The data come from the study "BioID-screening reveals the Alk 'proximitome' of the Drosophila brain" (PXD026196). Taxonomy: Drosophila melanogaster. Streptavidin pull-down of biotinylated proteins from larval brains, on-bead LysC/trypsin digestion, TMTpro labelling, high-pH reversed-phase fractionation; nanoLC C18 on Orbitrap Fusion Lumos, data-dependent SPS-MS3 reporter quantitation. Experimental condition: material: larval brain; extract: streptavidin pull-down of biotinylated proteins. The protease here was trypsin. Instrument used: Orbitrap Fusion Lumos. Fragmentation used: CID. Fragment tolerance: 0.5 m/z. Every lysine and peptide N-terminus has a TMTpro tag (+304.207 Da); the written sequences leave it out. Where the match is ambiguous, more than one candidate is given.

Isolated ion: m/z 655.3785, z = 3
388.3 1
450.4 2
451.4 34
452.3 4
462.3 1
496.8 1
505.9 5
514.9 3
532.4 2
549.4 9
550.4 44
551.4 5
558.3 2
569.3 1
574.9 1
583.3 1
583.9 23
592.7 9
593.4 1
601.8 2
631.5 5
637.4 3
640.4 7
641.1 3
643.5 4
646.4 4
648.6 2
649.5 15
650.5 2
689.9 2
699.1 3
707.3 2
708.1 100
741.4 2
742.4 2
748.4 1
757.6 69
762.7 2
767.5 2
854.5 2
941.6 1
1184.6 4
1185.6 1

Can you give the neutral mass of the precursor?
1963.114 Da, found by subtracting 1.00728 from the m/z and multiplying the difference by 3.

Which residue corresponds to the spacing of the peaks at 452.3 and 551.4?
The gap equals 99.1 and corresponds to valine (V), which has a residue mass of 99.1.

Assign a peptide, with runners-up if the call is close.
FVDTSSSSSLVVK
Confidence: firm

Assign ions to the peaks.
m/z 451.4: y1
m/z 452.3: b1
m/z 505.9: b7-H2O++
m/z 514.9: b7++
m/z 549.4: b8-H2O++
m/z 550.4: y2
m/z 551.4: b2
m/z 592.7: b9-H2O++
m/z 631.5: y3-H2O
m/z 641.1: y10-H2O++
m/z 649.5: y3
m/z 650.5: y3 M+1
m/z 708.1: b11++
m/z 757.6: b12++
m/z 1184.6: b9-H2O
m/z 1185.6: b9-H2O M+1

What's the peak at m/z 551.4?
Ion b2 is the peak at m/z 551.4: the first 2 residues (FV), charge 1+.

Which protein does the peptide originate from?
Something that sticks like glue, isoform A (snama, Q9XZ21), residues 1156 to 1168.